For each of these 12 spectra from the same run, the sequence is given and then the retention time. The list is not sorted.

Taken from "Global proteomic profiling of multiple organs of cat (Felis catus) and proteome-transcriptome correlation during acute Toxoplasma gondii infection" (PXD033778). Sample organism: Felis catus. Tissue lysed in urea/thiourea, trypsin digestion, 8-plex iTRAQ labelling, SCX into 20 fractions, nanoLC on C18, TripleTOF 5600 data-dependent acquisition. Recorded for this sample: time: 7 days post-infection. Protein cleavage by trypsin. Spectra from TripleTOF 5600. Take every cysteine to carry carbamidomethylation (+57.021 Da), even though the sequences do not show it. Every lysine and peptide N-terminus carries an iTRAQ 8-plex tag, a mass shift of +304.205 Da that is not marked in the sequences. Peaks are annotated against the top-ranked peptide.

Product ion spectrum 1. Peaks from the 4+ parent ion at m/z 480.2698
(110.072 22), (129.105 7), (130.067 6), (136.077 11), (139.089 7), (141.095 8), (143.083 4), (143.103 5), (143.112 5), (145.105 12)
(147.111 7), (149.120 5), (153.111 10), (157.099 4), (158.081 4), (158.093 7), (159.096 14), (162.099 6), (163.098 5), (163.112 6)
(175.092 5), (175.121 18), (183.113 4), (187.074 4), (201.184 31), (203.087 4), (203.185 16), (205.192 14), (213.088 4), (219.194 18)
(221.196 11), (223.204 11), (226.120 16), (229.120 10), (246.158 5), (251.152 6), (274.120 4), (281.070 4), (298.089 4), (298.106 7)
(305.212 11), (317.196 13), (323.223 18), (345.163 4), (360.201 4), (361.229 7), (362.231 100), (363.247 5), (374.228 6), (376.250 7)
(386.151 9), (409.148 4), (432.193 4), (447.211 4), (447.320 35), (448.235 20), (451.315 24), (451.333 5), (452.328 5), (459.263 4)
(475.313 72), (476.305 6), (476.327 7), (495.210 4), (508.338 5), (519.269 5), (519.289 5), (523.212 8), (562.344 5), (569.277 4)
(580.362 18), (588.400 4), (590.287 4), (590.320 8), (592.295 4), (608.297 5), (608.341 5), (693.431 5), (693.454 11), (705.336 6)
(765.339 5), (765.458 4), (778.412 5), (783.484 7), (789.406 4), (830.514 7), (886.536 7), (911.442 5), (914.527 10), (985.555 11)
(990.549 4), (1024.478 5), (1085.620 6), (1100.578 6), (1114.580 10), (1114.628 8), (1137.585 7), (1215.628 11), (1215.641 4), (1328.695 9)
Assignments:
110.072	imm(H)
305.212	tag ion
362.231	b(1)
386.151	PQC internal
447.320	a(2)
451.315	y(1)
475.313	b(2)
562.344	y(2)-H2O
580.362	y(2)
588.400	b(3)
693.454	y(3)
830.514	y(4)
990.549	y(5)
1100.578	y(6)-H2O
1215.641	y(7)
Leading candidate: GLLDPQCHLEK
Chance of being right: 0.99
Eluted at 24.2 min

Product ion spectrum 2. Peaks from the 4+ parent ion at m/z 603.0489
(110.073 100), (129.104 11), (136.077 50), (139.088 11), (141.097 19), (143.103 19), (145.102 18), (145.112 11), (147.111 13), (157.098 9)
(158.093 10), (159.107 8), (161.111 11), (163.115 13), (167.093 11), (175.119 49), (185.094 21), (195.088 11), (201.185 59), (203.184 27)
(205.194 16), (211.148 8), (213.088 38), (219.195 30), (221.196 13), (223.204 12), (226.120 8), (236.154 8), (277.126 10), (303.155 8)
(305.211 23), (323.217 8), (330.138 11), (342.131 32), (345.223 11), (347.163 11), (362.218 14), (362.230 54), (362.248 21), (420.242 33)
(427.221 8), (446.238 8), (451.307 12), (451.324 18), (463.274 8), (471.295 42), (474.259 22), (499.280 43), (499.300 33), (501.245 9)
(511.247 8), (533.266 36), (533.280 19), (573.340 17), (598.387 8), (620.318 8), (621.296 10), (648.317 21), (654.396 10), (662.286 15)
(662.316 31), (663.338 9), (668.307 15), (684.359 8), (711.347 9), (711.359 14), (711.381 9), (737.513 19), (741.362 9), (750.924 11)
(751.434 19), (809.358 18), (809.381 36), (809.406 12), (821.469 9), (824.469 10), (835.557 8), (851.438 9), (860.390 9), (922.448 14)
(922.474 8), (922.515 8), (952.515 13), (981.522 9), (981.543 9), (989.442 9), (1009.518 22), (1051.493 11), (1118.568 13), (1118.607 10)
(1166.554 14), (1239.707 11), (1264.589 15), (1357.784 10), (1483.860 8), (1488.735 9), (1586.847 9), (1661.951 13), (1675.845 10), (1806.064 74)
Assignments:
110.073	imm(H)
158.093	y(1)-NH3
175.119	y(1)
305.211	tag ion
330.138	y(3)-NH3
342.131	PDE internal
347.163	y(3)
362.230	b(1)
446.238	y(4)
471.295	a(2)
499.300	b(2)
533.266	y(5)
648.317	PDLQGH internal
662.316	y(6)
711.381	b(4)
809.381	y(7)
824.469	b(5)
922.474	y(8)
952.515	b(6)
981.543	a(7)
1009.518	b(7)
1051.493	y(9)
1166.554	y(10)
Leading candidate: GHPDLQGHPDEIFESVGDR
Chance of being right: 0.99
Eluted at 25.5 min

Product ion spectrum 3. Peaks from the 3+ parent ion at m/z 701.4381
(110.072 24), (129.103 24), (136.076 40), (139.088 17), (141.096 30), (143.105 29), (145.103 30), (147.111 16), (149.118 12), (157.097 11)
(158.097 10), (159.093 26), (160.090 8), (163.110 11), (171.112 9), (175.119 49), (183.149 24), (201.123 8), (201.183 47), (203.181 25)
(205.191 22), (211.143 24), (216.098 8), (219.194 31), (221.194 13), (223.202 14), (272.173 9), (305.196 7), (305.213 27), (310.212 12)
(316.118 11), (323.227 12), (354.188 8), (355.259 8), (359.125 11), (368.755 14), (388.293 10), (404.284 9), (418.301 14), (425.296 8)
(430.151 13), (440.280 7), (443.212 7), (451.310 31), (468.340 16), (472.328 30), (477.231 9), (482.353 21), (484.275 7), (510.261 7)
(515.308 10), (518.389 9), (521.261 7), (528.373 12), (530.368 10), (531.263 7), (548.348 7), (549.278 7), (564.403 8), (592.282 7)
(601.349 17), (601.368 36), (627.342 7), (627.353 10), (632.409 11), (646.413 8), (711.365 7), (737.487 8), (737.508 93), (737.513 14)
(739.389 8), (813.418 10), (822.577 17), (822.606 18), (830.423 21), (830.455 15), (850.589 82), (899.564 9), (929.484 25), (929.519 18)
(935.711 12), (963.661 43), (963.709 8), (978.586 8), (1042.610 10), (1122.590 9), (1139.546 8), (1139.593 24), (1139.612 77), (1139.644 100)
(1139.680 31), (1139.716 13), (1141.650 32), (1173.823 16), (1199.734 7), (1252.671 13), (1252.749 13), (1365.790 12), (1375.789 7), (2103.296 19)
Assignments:
175.119	y(1)
305.213	tag ion
310.212	PLV internal
472.328	y(4)
482.353	b(3)++
601.368	y(5)
737.513	b(1)
813.418	y(7)-NH3
822.606	a(2)
830.423	y(7)
850.589	b(2)
899.564	b(11)-NH3++
929.519	y(8)
1042.610	y(9)
1139.644	y(10)
1173.823	b(5)
1252.749	y(11)
1365.790	y(12)
Leading candidate: KLLPLVNDEALIR
Chance of being right: 0.99
Eluted at 33.5 min

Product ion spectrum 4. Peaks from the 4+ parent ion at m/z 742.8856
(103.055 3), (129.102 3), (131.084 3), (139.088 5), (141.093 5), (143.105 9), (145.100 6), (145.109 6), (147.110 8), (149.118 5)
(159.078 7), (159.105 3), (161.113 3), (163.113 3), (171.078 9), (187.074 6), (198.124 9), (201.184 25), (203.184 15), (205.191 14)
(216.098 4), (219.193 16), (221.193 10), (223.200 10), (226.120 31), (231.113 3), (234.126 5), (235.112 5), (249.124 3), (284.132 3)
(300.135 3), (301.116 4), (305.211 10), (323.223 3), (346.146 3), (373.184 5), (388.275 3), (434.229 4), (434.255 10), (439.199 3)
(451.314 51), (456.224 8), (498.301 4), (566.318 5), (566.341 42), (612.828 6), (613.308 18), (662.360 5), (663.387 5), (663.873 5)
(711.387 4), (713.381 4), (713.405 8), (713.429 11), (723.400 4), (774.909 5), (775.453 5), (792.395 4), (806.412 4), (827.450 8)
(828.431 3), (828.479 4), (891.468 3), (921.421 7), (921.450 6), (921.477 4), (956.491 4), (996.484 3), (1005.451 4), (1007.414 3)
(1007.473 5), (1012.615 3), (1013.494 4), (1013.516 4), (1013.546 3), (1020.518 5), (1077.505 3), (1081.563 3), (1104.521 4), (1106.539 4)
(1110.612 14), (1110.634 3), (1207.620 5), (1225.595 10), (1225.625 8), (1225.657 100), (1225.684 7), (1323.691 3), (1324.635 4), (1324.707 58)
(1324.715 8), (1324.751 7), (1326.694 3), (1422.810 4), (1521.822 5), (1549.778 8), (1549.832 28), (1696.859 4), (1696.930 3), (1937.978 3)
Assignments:
216.098	SAG internal
305.211	tag ion
373.184	PQF internal
434.255	b(1)
451.314	y(1)
498.301	b(3)++
566.341	y(2)
711.387	b(7)++
713.405	y(3)
792.395	KEDD internal
827.450	y(4)
921.450	y(14)-NH3++
956.491	y(5)
996.484	y(6)-NH3
1013.516	y(6)
1110.634	b(4)
1207.620	b(5)-H2O
1225.657	b(5)
1324.715	b(6)
1521.822	a(8)
1549.832	b(8)
1696.930	b(9)
1937.978	b(12)-H2O
Leading candidate: EKEDDVPQFTSAGENFDK
Chance of being right: 0.99
Eluted at 26.0 min

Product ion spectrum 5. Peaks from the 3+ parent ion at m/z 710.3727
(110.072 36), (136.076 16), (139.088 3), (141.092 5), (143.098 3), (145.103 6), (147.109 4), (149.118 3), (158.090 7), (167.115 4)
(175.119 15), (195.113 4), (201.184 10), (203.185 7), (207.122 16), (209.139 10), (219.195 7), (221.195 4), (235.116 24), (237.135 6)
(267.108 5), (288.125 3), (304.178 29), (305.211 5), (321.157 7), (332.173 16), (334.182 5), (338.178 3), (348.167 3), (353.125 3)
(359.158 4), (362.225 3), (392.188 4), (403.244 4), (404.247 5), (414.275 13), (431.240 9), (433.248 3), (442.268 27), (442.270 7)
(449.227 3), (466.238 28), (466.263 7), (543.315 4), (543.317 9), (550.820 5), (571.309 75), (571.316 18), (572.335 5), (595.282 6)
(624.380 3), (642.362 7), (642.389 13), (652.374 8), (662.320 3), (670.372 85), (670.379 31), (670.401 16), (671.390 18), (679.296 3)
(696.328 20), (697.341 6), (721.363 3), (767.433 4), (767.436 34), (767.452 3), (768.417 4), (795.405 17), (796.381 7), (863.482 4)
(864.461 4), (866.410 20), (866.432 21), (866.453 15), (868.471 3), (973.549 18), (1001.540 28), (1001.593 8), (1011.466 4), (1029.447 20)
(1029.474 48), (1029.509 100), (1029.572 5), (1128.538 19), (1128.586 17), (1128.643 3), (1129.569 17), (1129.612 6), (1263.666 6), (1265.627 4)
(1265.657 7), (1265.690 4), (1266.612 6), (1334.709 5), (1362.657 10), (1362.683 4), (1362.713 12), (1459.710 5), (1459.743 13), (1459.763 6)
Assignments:
110.072	imm(H)
136.076	imm(Y)
158.090	y(1)-NH3
175.119	y(1)
195.113	PP internal
207.122	PH-CO internal
209.139	HV-CO internal
235.116	PH internal
237.135	HV internal
305.211	tag ion
321.157	y(2)-NH3
332.173	PPH internal
338.178	y(2)
359.158	TEGA internal
392.188	y(3)-NH3
414.275	a(1)
431.240	VPPH internal
442.270	b(1)
466.238	y(4)
543.317	a(2)
550.820	b(7)++
571.316	b(2)
595.282	y(5)
642.389	a(3)
652.374	b(3)-H2O
670.379	b(3)
679.296	y(6)-NH3
696.328	y(6)
721.363	y(13)-H2O++
767.436	b(4)
795.405	y(7)
866.432	y(8)
973.549	a(6)
1001.540	b(6)
1029.509	y(9)
1128.586	y(10)
1263.666	b(8)
1265.627	y(11)
1334.709	b(9)
1362.683	y(12)
1459.743	y(13)
Leading candidate: HEVPPHVYAVTEGAYR
Chance of being right: 0.99
Eluted at 21.4 min

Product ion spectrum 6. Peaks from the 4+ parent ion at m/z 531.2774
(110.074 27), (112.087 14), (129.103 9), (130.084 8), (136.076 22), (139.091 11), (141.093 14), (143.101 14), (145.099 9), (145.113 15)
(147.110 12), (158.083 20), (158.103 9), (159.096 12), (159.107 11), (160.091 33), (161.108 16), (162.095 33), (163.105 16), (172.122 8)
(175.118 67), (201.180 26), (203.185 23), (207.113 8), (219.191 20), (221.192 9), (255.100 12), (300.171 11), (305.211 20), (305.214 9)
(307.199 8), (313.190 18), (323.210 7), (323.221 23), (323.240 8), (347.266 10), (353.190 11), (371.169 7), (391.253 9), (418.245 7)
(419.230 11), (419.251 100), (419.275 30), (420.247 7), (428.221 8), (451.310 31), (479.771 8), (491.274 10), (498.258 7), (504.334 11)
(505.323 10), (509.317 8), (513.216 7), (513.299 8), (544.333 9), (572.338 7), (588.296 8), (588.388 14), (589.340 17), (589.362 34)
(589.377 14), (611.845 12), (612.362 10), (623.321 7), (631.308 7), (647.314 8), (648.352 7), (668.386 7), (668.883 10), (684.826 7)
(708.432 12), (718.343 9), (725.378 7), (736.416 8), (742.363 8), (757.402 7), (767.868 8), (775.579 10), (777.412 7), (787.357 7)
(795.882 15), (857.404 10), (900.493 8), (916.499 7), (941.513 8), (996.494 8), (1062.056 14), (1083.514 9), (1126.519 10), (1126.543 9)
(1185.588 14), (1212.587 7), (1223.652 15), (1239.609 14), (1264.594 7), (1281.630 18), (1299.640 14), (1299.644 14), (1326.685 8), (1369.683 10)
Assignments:
112.087	imm(R-NH3)
175.118	y(1)
305.214	tag ion
391.253	a(1)
419.251	b(1)
479.771	y(7)++
544.333	y(4)
572.338	b(3)-NH3
589.362	b(3)
684.826	y(11)-H2O++
708.432	a(4)
725.378	b(10)++
736.416	b(4)
787.357	y(13)-NH3++
795.882	y(13)++
1281.630	y(10)-H2O
1299.640	y(10)
Leading candidate: NLGFSPEDREENVRR
Chance of being right: 0.99
Eluted at 19.4 min

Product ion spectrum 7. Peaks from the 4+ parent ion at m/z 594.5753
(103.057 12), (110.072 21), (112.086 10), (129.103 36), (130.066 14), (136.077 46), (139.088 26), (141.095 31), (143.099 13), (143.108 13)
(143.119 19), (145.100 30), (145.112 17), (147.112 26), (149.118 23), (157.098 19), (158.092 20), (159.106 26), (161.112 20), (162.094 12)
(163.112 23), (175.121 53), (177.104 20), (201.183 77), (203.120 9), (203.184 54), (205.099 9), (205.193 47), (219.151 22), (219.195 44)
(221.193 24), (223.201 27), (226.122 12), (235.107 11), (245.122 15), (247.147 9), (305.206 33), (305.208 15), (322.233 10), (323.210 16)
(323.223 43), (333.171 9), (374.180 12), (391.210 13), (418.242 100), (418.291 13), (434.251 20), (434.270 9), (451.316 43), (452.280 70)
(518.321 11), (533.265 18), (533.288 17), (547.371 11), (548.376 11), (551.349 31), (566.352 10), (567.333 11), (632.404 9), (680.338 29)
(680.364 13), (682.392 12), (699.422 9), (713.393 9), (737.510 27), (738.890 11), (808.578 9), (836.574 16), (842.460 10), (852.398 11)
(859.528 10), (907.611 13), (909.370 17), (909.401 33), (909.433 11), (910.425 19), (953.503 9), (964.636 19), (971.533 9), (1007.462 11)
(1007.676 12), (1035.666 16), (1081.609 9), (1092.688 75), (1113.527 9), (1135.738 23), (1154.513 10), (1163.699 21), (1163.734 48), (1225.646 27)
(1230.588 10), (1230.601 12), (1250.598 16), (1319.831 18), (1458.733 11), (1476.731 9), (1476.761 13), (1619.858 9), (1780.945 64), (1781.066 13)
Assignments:
112.086	imm(R-NH3)
158.092	y(1)-NH3
175.121	y(1)
245.122	y(2)-NH3
418.242	y(4)
533.265	y(5)
680.338	y(6)
737.510	b(1)
808.578	a(2)
836.574	b(2)
852.398	y(8)
907.611	b(3)
909.401	y(9)
964.636	b(4)
1007.676	a(5)
1035.666	b(5)
1092.688	b(6)
1135.738	a(7)
1163.734	b(7)
1319.831	b(9)
Leading candidate: KVAGAGAVGFGGDFDGVSR
Chance of being right: 0.99
Eluted at 26.6 min

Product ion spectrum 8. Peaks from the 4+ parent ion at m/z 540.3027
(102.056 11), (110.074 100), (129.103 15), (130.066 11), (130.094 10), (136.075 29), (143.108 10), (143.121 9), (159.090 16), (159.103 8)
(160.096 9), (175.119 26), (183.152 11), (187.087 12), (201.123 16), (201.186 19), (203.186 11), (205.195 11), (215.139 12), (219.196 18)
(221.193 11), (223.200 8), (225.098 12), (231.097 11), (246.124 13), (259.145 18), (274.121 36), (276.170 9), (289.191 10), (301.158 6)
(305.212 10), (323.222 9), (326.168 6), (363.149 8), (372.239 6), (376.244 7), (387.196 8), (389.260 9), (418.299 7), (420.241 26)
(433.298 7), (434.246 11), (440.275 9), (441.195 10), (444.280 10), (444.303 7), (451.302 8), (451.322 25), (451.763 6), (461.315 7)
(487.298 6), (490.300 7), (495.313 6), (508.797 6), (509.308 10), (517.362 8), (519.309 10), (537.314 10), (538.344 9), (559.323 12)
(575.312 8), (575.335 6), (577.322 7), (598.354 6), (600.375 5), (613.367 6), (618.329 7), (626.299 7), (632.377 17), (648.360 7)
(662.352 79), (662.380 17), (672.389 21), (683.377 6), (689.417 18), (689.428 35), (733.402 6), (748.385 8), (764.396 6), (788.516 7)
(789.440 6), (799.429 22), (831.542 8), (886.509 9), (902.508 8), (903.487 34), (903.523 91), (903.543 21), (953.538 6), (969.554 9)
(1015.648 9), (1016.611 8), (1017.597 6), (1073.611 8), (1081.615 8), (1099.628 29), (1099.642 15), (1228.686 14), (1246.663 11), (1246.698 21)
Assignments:
102.056	imm(E)
110.074	imm(H)
159.090	imm(W)
175.119	y(1)
259.145	y(2)-NH3
276.170	y(2)
305.212	tag ion
461.315	b(1)
508.797	b(6)++
559.323	b(7)++
575.335	y(4)
662.352	y(5)
672.389	b(3)-NH3
689.428	b(3)
799.429	y(6)
886.509	b(5)-NH3
903.523	b(5)
1016.611	b(6)
1099.642	b(7)-H2O
1228.686	b(8)-H2O
1246.698	b(8)
Leading candidate: RLDVDITELHSWITR
Chance of being right: 0.99
Eluted at 36.7 min

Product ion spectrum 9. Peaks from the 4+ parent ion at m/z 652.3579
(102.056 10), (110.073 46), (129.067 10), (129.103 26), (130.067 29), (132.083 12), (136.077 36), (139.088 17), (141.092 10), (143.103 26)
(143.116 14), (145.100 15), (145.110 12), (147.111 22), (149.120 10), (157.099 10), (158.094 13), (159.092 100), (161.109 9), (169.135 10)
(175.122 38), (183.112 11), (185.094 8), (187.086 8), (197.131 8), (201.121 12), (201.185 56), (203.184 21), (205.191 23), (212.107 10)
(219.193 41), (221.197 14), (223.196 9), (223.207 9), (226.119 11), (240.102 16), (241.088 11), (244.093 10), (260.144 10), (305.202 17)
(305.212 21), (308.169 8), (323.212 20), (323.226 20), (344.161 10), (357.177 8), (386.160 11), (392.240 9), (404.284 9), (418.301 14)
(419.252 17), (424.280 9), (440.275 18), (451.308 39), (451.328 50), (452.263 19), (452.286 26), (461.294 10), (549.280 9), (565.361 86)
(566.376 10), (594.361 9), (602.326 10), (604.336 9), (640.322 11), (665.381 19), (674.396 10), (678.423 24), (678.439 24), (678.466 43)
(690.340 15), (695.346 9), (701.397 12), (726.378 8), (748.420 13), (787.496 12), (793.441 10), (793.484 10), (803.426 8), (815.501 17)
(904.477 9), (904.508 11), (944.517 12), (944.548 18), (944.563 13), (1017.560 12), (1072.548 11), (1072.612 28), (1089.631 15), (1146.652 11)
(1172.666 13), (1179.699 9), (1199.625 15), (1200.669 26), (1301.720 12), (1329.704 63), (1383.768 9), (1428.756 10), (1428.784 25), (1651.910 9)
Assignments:
102.056	imm(E)
110.073	imm(H)
159.092	imm(W)
305.212	tag ion
357.177	QEV internal
424.280	a(1)
452.263	y(5)-H2O++
452.286	b(1)
565.361	b(2)
678.439	b(3)
793.484	y(4)
815.501	b(4)
904.508	y(5)-NH3
944.548	b(5)
1072.612	b(6)
1172.666	a(7)
1200.669	b(7)
1301.720	a(8)
1329.704	b(8)
1428.784	b(9)
Leading candidate: FLLHEQQEVWAQDLNK
Chance of being right: 0.99
Eluted at 33.6 min

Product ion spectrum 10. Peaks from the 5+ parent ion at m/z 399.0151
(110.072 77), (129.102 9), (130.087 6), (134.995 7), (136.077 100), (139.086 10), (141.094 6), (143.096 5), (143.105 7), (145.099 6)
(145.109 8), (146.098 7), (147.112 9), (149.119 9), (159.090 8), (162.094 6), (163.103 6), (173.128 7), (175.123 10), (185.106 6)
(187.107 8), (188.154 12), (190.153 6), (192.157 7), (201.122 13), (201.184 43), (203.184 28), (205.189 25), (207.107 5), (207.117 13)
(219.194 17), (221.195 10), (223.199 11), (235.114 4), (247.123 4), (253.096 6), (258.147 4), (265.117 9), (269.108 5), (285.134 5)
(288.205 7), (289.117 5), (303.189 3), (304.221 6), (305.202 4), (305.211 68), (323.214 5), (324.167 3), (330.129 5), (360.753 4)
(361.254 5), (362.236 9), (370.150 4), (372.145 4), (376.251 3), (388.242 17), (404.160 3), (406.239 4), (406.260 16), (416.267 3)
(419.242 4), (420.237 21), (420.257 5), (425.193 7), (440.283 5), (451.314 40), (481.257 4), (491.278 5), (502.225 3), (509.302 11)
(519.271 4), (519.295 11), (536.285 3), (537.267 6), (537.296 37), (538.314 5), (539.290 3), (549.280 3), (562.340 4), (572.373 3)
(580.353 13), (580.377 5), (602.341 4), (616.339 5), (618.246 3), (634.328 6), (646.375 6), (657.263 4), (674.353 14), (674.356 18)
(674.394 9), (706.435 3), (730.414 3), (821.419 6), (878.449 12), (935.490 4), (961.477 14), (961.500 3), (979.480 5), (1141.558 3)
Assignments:
110.072	imm(H)
136.077	imm(Y)
305.211	tag ion
406.260	b(1)
451.314	y(1)
509.302	a(2)
519.295	b(2)-H2O
537.296	b(2)
562.340	y(2)-H2O
580.353	y(2)
646.375	a(3)
674.356	b(3)
821.419	b(4)
878.449	b(5)
961.477	b(6)-H2O
979.480	b(6)
Leading candidate: TMHFGTPTAYEK
Chance of being right: 0.99
Eluted at 23.2 min

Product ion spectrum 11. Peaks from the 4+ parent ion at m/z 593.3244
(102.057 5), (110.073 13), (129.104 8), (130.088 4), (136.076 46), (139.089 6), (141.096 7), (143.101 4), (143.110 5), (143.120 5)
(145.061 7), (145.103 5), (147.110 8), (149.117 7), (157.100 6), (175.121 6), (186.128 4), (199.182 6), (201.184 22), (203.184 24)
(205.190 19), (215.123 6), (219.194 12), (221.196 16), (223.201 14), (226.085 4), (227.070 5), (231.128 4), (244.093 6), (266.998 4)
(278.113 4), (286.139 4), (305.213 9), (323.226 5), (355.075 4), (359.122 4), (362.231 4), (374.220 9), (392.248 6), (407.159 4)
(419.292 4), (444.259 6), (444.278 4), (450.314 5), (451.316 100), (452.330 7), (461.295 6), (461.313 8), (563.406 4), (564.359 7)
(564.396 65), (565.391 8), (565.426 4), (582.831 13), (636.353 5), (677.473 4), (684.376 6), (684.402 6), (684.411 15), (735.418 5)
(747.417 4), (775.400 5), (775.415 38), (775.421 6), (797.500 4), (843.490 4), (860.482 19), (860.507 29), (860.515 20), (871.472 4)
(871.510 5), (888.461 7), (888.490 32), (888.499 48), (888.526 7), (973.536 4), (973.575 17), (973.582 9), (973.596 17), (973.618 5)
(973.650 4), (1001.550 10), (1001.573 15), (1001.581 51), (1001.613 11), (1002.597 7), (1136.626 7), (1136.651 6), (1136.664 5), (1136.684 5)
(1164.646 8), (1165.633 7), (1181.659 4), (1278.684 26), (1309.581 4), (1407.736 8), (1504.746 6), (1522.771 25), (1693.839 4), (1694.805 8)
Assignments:
136.076	imm(Y)
305.213	tag ion
359.122	NED internal
451.316	y(1)
461.313	b(1)
564.396	y(2)
582.831	b(7)++
677.473	y(3)
747.417	a(4)
775.421	b(4)
860.507	a(5)
871.472	b(5)-NH3
888.499	b(5)
973.582	a(6)
1001.581	b(6)
1136.651	a(7)
1164.646	b(7)
1278.684	b(8)
1407.736	b(9)
1504.746	b(10)-H2O
1522.771	b(10)
1693.839	b(12)
Leading candidate: RGPCIIYNEDNGIIK
Chance of being right: 0.90
Eluted at 26.2 min

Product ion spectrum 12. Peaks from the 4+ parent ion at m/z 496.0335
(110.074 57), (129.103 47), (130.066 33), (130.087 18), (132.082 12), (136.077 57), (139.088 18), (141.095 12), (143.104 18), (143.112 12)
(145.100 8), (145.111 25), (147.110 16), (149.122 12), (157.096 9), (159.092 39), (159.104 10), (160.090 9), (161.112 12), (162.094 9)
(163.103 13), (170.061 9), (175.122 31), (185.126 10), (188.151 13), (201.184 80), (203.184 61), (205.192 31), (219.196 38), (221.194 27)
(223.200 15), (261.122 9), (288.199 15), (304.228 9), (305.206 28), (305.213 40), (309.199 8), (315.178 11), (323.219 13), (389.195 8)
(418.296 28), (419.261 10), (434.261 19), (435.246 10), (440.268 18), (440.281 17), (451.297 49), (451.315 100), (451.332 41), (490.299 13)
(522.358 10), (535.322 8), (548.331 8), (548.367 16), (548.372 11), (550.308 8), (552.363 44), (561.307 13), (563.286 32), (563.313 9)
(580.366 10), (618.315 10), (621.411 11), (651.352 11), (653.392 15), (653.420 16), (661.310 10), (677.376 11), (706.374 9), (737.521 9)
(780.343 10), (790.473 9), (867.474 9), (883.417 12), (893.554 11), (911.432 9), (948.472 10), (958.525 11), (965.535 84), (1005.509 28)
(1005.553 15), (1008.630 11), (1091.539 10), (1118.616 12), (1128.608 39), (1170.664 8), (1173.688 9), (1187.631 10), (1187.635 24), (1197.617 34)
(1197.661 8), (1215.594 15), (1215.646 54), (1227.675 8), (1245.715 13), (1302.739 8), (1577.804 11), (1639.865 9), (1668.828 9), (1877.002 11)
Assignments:
136.077	imm(Y)
305.213	tag ion
418.296	b(1)
451.315	y(1)
552.363	y(2)
653.420	y(3)
706.374	b(9)-H2O++
965.535	b(5)
1128.608	b(6)
1187.635	a(7)
1197.617	b(7)-H2O
1215.646	b(7)
Leading candidate: IFREDYSITTK
Chance of being right: 0.99
Eluted at 27.6 min